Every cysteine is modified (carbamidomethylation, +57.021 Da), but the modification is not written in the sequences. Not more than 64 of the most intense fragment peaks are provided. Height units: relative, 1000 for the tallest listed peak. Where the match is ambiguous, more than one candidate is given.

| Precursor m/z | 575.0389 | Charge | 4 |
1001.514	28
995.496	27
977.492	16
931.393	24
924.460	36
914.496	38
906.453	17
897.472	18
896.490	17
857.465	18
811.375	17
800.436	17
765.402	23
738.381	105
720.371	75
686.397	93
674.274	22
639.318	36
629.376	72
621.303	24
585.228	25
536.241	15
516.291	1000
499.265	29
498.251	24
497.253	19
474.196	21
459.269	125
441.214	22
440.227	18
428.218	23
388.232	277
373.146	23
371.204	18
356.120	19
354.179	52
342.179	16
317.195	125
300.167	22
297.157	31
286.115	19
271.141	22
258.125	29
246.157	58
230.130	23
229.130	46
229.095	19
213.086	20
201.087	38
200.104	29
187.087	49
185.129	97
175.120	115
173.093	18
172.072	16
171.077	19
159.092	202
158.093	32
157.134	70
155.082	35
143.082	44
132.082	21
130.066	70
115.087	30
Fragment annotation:
175.120  y1 +R
246.157  y2 +A
317.195  y3 +A
388.232  y4 +A
459.269  y5 +A
516.291  y6 +G
629.376  y7 +L
686.397  y8 +G
800.436  y9 +N
857.465  y10 +G
1001.514  y12 +SG
185.129  b2 +LA
428.218  b5 +AGD
639.318  b8 +GPG
738.381  b9 +V
924.460  b10 +W
995.496  b11 +A
158.093  y1-NH3
229.130  y2-NH3
300.167  y3-NH3
371.204  y4-NH3
499.265  y6-NH3
621.303  b8-H2O
720.371  b9-H2O
906.453  b10-H2O
977.492  b11-H2O
157.134  a2
115.087  internal AA-CO
143.082  internal AA
155.082  internal GP
172.072  internal GN
173.093  internal AE-CO
200.104  internal AAG
201.087  internal AE
229.095  internal GGN
230.130  internal WA-CO
258.125  internal WA
271.141  internal GAAA
286.115  internal GGNG
342.179  internal GNGL
159.092  W immonium
Top hit: LAAGDGPGVWAAETSGGNGLGAAAAR
Probability correct: 99%
PTMs: none
Molecular formula: C97H153N31O34
Calculated mass: 2296.1196 Da
Precursor mass error: +3.0 ppm
Cleavages seen: 17 of 25
Protein match: Ubiquitin carboxyl-terminal hydrolase MINDY-2 (MINDY2, Q8NBR6)
Protein's organism: Homo sapiens
Observed mass: 2296.126 Da

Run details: The sample was sourced from Homo sapiens. The protein sample was treated with trypsin for digestion. Frag. method: HCD.